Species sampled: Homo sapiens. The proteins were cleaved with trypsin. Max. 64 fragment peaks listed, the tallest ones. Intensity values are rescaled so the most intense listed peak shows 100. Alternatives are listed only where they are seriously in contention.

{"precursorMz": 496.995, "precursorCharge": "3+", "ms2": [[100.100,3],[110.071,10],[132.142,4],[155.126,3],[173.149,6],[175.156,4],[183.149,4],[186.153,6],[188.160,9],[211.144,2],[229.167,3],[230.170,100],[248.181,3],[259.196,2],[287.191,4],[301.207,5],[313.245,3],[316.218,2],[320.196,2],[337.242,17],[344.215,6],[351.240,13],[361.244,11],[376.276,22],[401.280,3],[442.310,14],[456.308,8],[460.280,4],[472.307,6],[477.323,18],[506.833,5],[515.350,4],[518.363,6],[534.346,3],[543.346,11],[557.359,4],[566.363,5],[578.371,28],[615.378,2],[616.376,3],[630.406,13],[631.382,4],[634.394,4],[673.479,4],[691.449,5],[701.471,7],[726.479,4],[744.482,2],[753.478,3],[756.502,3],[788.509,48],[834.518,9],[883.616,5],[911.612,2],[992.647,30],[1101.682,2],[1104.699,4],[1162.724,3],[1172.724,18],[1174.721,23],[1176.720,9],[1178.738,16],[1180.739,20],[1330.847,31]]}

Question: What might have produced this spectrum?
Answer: [TMT6plex]-GGK[TMT6plex]PITTK[TMT6plex]
ID confidence: 99%
Competing matches: n/a

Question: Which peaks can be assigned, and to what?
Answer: 230.170 (tag ion), 788.509 (y5), 578.371 (y3), 376.276 (y1), 477.323 (y2), 351.240 (b3++), 456.308 (b5++), 701.471 (b3), 344.215 (b2), 691.449 (y4), 506.833 (b6++), 883.616 (a5), 287.191 (b1), 557.359 (b7++), 673.479 (a3), 259.196 (a1), 316.218 (a2), 911.612 (b5)

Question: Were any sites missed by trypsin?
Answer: None.

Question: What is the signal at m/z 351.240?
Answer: That peak, m/z 351.240, is b3++: the first 3 residues (GGK), charge 2+.

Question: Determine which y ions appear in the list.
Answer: y1, y2, y3, y4 and y5.